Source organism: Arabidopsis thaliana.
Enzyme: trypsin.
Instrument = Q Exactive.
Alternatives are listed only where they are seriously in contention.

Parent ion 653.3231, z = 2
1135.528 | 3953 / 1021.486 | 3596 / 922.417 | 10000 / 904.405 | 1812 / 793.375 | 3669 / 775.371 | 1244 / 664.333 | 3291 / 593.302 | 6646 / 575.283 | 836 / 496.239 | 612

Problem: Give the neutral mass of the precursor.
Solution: M = (m/z − 1.00728) × 2 = 1304.632 Da.

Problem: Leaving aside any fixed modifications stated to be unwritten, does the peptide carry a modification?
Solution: Nope.

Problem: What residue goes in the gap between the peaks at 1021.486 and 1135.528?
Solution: A difference of 114.042 is observed; it matches asparagine (N), residue mass 114.043.

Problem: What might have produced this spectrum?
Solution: {"AVNVEEAPSDFK": "confident, 99%"}

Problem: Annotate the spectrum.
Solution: y4 = 496.239, y5-18 = 575.283, y6 = 664.333, y7-18 = 775.371, y7 = 793.375, y8-18 = 904.405, y8 = 922.417, y9 = 1021.486, y10 = 1135.528

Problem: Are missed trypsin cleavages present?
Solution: None present.

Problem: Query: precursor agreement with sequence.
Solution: Theoretical m/z 653.3197; mass error +5.2 ppm.